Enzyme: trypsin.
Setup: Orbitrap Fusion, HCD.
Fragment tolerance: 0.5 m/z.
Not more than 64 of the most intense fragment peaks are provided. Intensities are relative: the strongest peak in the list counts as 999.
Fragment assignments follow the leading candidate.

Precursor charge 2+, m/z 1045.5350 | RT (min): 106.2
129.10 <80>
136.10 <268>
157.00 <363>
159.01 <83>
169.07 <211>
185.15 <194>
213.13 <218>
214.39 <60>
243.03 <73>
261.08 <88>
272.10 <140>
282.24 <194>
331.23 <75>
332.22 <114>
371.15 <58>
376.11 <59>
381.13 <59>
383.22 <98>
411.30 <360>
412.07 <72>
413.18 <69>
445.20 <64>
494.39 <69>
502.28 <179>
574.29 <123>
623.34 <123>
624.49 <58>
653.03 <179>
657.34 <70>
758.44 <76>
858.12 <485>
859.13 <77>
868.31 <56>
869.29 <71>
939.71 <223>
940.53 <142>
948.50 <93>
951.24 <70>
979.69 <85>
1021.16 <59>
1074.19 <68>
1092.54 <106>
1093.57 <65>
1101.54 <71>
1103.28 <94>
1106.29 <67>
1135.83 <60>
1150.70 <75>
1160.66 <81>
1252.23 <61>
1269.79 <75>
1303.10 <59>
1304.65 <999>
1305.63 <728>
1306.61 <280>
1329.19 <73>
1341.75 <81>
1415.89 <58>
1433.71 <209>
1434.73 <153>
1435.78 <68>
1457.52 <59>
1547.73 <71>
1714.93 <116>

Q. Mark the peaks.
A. y2 +PR at 272.10, y3 +V at 371.15, y4 +M at 502.28, y8 at 948.50, y10 +GS at 1092.54, y12 +PD at 1304.65, y12++ at 653.03, y13 +E at 1433.71, y16 +PAL at 1714.93, y16++ at 858.12, y17++ +Y at 939.71, b2 +VL at 213.13, b3 +Y at 376.11, b6 +PAL at 657.34, y1-H2O at 157.00, a2 at 185.15, a4 at 445.20, a7 at 758.44, immonium Y at 136.10, y10 13C at 1093.57, y12 13C at 1305.63, y13 13C at 1434.73

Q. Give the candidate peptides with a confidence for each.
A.
1. VLYPALEPDGSALFDMVPR [99%]

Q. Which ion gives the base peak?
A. m/z 1304.65 represents y12, namely the last 12 residues (PDGSALFDMVPR), charge 1+.

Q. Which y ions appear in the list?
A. y2, y3, y4, y8, y10, y12, y13, y16 and y17.